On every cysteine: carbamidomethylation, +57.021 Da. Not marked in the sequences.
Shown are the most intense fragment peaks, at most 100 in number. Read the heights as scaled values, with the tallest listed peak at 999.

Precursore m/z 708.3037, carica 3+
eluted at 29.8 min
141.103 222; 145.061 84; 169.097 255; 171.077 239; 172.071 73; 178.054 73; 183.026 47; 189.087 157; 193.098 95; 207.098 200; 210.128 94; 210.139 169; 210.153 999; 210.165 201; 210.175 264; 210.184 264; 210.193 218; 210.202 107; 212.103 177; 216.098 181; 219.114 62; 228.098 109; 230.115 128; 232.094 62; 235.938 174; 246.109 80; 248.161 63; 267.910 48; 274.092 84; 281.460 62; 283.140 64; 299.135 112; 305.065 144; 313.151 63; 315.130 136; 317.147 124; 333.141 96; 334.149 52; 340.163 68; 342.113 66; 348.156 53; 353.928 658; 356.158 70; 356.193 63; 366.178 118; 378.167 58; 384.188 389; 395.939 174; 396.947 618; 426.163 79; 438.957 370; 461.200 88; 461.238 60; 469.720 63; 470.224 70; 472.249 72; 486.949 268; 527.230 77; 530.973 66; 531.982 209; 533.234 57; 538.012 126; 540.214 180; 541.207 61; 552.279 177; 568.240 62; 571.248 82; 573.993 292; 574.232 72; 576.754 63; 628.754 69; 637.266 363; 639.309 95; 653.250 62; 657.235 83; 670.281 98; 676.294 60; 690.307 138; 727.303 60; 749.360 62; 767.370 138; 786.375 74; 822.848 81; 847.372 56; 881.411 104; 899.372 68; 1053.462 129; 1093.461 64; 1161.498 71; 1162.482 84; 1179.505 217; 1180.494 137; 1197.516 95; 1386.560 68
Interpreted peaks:
  207.098 y2
  169.097 b2
  283.140 b3
  384.188 b4
  552.279 b6
  639.309 b7
  767.370 b9
  881.411 b10
  1053.462 b12
  1197.516 b14
  189.087 y2-H2O
  246.109 y3-H2O
  333.141 y4-H2O
  461.200 y5-H2O
  690.307 y7-H2O
  366.178 b4-H2O
  749.360 b9-H2O
  1093.461 b13-NH3
  1179.505 b14-H2O
  1180.494 b14-NH3
  141.103 a2
  356.193 a4
  216.098 ASG internal
  232.094 SGS internal
  299.135 SQT-H2O internal
  313.151 PNT internal
  317.147 SQT internal
Top hit: APNTPASGANGDGSMSQTQSGST
Probability correct: 0.90
Mods: none
Chemical formula: C81H131N27O38S
Calculated mass: 2121.8869 Da
Precursor mass error: +1.1 ppm
Explained intensity: 28%
Backbone bonds with an ion: 10 of 22
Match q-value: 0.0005
Neutral mass: 2121.889 Da
Specificity: one end was not made by the enzyme
Order not fixed by the main ion series: A1-P2, P5-A6, G8-A9, G11-D12, G13-S14, M15-G21, S22-T23

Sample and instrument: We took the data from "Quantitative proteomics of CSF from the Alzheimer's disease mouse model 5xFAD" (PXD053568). The biological material was derived from Mus musculus. Experimental condition: material: cerebrospinal fluid. Protein cleavage by trypsin. Data were collected with HCD fragmentation on Q Exactive HF.